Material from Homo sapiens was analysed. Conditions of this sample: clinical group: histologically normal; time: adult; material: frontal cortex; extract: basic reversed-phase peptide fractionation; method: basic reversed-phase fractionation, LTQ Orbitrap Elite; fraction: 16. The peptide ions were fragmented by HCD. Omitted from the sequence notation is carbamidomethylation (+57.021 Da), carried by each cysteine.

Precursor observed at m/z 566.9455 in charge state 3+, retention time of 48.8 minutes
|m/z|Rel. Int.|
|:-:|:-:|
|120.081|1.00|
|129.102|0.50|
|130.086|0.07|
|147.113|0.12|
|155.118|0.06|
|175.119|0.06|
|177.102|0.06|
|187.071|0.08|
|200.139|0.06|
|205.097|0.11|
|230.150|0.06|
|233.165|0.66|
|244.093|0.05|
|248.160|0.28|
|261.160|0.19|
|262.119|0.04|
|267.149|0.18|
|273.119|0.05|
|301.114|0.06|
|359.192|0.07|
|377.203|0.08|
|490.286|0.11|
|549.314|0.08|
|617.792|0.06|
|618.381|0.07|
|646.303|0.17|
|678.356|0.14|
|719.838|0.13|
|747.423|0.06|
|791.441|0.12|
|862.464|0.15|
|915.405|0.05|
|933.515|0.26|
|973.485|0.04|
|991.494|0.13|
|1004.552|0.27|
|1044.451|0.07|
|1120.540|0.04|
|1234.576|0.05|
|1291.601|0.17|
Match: IFFGGGEEDEKLETK (high)
Chemical formula: C76H115N17O27
Error: -0.1 ppm
Bonds covered: 11 of 14
From protein: Transmembrane protein 65 (TMEM65, Q6PI78)
Residues: 225-239
Protein's organism: Homo sapiens
Measured neutral mass: 1697.815 Da
Order not shown by the fragments: I1-F2, E8-D9
Fragment ions: imm(F) = 120.081, y1-H2O = 129.102, y1-NH3 = 130.086, y1 = 147.113, FG-CO internal = 177.102, GE internal = 187.071, FG internal = 205.097, y2-H2O = 230.150, a2 = 233.165, GGE internal = 244.093, y2 = 248.160, b2 = 261.160, FGG internal = 262.119, GGGE internal = 301.114, y3-H2O = 359.192, y3 = 377.203, y4 = 490.286, y11^2 = 617.792, y5 = 618.381, y12^2 = 646.303, y13^2 = 719.838, y6 = 747.423, y8-H2O = 973.485, y8 = 991.494, y9 = 1120.540, y11 = 1234.576, y12 = 1291.601
Probably mixed in: KAAALEFLNR (2+), giving y1 = 175.119, b2 = 200.139, y4 = 549.314, y5 = 678.356, y6 = 791.441, y8 = 933.515, y9 = 1004.552